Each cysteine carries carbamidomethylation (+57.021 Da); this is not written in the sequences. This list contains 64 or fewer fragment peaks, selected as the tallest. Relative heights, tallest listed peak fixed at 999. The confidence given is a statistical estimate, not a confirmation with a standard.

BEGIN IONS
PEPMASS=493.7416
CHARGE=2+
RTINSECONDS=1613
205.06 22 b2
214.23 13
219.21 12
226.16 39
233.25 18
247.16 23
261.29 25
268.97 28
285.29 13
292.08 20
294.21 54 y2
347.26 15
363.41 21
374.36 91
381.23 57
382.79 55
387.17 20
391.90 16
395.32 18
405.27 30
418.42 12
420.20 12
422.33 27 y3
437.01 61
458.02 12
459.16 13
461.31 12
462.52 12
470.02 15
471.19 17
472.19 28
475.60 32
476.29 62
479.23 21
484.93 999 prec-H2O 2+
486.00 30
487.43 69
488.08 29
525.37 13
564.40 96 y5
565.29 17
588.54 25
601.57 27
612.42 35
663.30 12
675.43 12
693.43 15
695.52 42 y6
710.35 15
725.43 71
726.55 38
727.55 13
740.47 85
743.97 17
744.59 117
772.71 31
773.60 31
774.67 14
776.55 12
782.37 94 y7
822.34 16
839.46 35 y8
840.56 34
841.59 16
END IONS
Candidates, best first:
#1 FGSMAAQFK | near certain
Molecular formula: C45H67N11O12S
Calculated mass: 985.4691 Da
Mass error: -0.5 ppm
Explained intensity: 46%
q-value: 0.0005
Residues whose order the peaks leave open: F8-K9

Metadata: Recorded for this sample: organism: Glycine max (soybean). Proteins were subjected to digestion with trypsin. The peptides were measured on LTQ Orbitrap. The fragment scans are low resolution (about ±0.5 m/z).